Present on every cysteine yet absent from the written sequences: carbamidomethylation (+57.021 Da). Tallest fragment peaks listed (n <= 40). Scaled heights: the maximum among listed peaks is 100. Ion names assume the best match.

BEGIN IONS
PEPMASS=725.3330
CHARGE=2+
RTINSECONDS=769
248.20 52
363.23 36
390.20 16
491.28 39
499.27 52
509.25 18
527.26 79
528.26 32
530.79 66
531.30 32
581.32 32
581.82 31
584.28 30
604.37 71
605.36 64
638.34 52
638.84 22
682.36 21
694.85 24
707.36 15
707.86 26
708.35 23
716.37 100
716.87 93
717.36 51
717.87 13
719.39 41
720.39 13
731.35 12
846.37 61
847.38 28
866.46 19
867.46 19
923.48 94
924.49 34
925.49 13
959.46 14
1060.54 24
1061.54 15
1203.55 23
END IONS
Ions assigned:
y2: 248.20
y3: 363.23
y5: 491.28
y6: 604.37
y7: 719.39
y8: 866.46
y9: 923.48
y10: 1060.54
y10++: 530.79
y11++: 581.32
y12++: 638.34
b4: 390.20
b5: 527.26
b6: 584.28
b7: 731.35
b8: 846.37
b9: 959.46
b5-H2O: 509.25
a5: 499.27
parent-H2O++: 716.37
b5 13C: 528.26
y7 13C: 720.39
b8 13C: 847.38
y9 13C: 924.49
y10 13C: 1061.54
Assignment: SSNTHGFDLGADTK (99%)
Molecular formula: C60H92N18O24; Mass error: -1.2 ppm; Backbone bonds with an ion: 10 of 13; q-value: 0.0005; Source protein: Pleiotropic ABC efflux transporter of multiple drugs (PDR5, P33302); Specificity: one end was not made by the enzyme; Stretches of unproven order: G10-A11, T13-K14

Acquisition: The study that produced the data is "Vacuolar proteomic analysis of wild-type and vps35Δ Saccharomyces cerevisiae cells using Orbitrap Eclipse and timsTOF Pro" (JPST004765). Sample source (organism): Saccharomyces cerevisiae. Label-free proteomics of vacuoles isolated from wild-type and vps35Δ (retromer-deficient) Saccharomyces cerevisiae BY4741 cells harvested at stationary phase. The aim is to identify retromer cargoes that accumulate on vacuoles when retromer fails and that promote vacuolar membrane curvature linked to lipid droplet degradation. The sample: strain: BY4741; material: isolated vacuoles; genotype: vps35 deletion; time: stationary phase. Protease used: trypsin. MS2 resolution: low (0.5 m/z tolerance).